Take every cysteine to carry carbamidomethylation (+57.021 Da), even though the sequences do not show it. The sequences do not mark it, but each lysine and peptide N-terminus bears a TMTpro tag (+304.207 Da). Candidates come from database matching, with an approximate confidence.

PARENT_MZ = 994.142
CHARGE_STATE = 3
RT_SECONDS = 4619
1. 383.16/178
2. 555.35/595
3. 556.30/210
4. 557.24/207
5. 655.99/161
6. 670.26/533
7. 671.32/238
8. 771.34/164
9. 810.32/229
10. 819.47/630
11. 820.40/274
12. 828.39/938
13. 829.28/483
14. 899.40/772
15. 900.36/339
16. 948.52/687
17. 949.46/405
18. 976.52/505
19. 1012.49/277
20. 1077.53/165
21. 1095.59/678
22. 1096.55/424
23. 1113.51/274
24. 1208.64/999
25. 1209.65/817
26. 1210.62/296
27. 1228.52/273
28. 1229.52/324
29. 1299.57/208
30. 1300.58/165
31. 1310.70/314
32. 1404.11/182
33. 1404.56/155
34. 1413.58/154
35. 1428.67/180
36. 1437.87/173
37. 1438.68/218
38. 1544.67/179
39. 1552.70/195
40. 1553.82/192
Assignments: {"y(3)": 383.16, "y(5)": 555.35, "y(6)": 670.26, "y(7)": 771.34, "y(8)": 828.39, "y(9)": 899.40, "y(10)": 1012.49, "y(11)": 1113.51, "y(12)": 1228.52, "y(13)": 1299.57, "y(14)": 1428.67, "b(5)": 819.47, "b(6)": 948.52, "b(7)": 1095.59, "b(8)": 1208.64, "b(10)": 1437.87, "b(11)": 1552.70, "b(24)^2": 1404.11, "y(8)-H2O": 810.32, "b(7)-H2O or b(17)^2": 1077.53, "y(5)+i": 556.30, "y(6)+i": 671.32, "b(5)+i": 820.40, "y(8)+i": 829.28, "y(9)+i": 900.36, "b(6)+i": 949.46, "b(7)+i": 1096.55, "b(8)+i": 1209.65, "y(13)+i": 1300.58, "b(11)+i": 1553.82}
Candidate: TDQGIEFLTQDEADTLAGTDGDAHR, 99%
Mods: only the fixed ones; Formula: C118[13C]7H195N33[15N]2O49; Theoretical neutral mass: 2979.4018 Da; Backbone bonds with an ion: 17 of 24; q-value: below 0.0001

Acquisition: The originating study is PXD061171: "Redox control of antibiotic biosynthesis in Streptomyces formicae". The sample was sourced from Streptomyces formicae. Sample conditions: material: whole-cell biomass; medium: SFM agar; time: 5 days growth. Protein digestion was performed with trypsin. Instrument: Orbitrap Eclipse; fragmentation: CID. Fragment masses are of low resolution, good to about 0.5 m/z.